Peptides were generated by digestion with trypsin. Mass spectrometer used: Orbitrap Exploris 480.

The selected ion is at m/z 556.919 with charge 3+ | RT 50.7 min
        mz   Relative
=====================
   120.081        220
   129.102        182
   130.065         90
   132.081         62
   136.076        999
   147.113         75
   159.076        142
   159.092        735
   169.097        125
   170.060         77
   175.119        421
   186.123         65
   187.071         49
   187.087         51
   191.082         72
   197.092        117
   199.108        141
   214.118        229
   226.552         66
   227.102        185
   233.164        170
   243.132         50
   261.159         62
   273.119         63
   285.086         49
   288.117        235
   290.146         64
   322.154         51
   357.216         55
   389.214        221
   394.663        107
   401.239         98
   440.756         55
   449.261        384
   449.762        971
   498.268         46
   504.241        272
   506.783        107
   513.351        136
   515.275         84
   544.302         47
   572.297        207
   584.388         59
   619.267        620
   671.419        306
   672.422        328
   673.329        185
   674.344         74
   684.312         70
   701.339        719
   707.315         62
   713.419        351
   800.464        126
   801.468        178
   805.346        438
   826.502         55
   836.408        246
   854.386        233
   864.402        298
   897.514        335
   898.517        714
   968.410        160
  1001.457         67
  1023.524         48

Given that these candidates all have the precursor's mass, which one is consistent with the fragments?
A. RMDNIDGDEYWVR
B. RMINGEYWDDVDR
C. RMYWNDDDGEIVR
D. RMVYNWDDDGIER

The answer is B.

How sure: 0.99
Annotation: {"175.119": "y1", "290.146": "y2", "389.214": "y3", "504.241": "y4", "619.267": "y5", "805.346": "y6", "968.410": "y7", "515.275": "b4", "572.297": "b5", "701.339": "b6", "864.402": "b7", "273.119": "y2-17", "394.663": "y6-17^2+", "684.312": "b6-17", "544.302": "a5", "836.408": "a7", "159.076": "internal GE-28", "187.071": "internal GE", "136.076": "Imm-Y", "159.092": "Imm-W"}